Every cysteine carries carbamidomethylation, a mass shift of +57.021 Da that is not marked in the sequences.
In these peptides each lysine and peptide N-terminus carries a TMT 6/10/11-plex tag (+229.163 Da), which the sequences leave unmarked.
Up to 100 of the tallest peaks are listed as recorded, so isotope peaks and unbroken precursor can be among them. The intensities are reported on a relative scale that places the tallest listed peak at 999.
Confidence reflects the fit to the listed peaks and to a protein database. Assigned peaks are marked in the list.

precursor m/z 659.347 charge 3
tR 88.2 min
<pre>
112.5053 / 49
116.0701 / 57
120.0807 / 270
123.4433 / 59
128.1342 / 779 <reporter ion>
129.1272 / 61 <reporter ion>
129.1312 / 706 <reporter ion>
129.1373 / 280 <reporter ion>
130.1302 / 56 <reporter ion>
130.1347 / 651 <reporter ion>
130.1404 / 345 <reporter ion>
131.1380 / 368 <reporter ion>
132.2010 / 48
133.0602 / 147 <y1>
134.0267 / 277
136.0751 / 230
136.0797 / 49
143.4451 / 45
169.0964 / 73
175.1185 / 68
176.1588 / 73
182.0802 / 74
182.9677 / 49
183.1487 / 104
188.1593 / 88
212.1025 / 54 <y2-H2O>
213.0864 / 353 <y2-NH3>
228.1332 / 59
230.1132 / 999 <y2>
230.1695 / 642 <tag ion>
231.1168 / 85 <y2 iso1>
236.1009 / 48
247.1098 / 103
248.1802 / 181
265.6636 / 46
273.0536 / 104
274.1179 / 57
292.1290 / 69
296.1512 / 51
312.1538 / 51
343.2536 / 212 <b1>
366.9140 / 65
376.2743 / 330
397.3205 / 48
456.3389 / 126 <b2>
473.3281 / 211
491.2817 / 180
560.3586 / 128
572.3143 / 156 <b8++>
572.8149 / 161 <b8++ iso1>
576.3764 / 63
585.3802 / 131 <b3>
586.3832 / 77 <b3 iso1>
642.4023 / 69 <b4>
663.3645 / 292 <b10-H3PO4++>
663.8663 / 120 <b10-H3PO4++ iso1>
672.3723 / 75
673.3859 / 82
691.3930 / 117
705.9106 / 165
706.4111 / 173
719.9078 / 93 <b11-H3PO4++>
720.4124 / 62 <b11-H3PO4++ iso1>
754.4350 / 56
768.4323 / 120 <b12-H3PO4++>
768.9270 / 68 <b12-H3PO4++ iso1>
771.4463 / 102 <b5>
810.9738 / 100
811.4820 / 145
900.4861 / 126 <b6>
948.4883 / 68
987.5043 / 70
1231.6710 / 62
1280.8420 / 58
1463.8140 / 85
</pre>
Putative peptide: LLEGEESRIS[Phospho]LPLPN [secure, 98%]
Modified residues: phosphorylation on S10
Elemental formula: C81[13C]4H144N20[15N]O30P
Calculated mass: 1975.0230 Da
Matched intensity: 61%
Bonds covered: 9 of 14
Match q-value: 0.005
Cleavage: one end was not made by the enzyme

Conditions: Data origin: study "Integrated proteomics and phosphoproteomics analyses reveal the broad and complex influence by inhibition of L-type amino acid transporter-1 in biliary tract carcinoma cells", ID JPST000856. Sample origin: Homo sapiens. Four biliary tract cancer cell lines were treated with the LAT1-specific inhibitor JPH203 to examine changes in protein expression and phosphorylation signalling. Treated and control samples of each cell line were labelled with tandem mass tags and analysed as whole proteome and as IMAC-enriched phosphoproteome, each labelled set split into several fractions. Experimental condition: strain: KKU-213; material: biliary tract cancer cells; extract: IMAC phosphopeptide enrichment. The peptides result from digestion with trypsin. Mass spectrometer: Q Exactive.